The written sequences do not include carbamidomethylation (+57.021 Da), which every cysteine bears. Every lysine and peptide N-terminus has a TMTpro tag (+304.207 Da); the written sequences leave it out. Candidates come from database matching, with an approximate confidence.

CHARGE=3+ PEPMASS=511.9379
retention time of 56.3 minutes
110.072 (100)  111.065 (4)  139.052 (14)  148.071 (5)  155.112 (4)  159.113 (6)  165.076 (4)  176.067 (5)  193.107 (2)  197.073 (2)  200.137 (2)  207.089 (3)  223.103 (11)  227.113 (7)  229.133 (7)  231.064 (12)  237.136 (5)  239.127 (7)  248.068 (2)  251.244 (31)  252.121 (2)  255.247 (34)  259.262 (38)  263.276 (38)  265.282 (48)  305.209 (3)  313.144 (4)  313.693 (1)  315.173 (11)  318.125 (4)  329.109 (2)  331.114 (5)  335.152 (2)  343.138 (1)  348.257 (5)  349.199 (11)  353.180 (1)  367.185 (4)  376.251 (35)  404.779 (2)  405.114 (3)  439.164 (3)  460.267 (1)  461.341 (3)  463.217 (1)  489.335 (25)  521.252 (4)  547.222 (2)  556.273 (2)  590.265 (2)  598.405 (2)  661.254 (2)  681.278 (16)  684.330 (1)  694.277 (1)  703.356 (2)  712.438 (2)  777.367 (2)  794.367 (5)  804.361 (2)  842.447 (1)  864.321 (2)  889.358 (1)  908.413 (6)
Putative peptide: AIHNICSVCR
How sure: secure, 99%
Explained intensity: 36% | Bonds covered: 7 of 9
Ion assignments:
- imm. H, 110.072
- b1, 376.251
- b2, 489.335
- y5, 681.278
- y7, 908.413
- y6, 794.367
- a1, 348.257
- y4, 521.252
- y2-NH3, 318.125
- a2, 461.341
- a3, 598.405
- y4-H2O++, 252.121
- y2, 335.152

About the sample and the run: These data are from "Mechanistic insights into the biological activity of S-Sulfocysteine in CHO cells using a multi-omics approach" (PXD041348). Sampled organism(s): Cricetulus griseus. Recorded for this sample: run type: fraction series; strain: CHO-K1 GS; material: cells; extract: tryptic peptides, high pH reversed-phase fraction; fraction: fraction 3. The protease used was trypsin. The mass spectrometer was timsTOF Pro.